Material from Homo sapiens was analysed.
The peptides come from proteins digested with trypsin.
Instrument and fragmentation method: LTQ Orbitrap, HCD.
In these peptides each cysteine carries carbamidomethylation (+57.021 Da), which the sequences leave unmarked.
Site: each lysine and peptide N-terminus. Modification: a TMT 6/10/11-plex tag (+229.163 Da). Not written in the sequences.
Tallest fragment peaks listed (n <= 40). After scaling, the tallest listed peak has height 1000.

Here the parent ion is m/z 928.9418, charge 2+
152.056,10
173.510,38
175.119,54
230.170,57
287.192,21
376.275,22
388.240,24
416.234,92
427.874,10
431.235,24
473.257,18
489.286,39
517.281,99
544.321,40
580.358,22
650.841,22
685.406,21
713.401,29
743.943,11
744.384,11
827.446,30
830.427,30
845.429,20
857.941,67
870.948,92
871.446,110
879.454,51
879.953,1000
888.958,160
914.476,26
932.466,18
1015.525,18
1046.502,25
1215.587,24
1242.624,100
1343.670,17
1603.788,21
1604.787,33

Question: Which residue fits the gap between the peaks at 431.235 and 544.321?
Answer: Gap 113.086: leucine or isoleucine (L/I), residue mass 113.084.

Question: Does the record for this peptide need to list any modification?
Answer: Yes, the peptide bears phosphorylation on S10.

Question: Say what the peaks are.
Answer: y1 at 175.119, y4 at 431.235, y5 at 544.321, b1 at 287.192, b2 at 416.234, b3 at 517.281, b5 at 713.401, b6 at 827.446, b7 at 914.476, b8 at 1015.525, y7-H3PO4 at 744.384, y8-H3PO4 at 845.429, y9-H3PO4 at 932.466, y10-H3PO4 at 1046.502, y12-H3PO4 at 1242.624, y13-H3PO4 at 1343.670, b10-H3PO4 at 1215.587, a2 at 388.240, a3 at 489.286, a5 at 685.406, p-H3PO4++ at 879.953, intact tag at 230.170

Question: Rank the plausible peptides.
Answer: GETPVNSTMS(+79.97)IGQAR
Reliability: high
Next best: n/a

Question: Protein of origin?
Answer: Guanine nucleotide-binding protein G(I)/G(S)/G(O) subunit gamma-3 (GNG3, P63215), residues 3 to 17.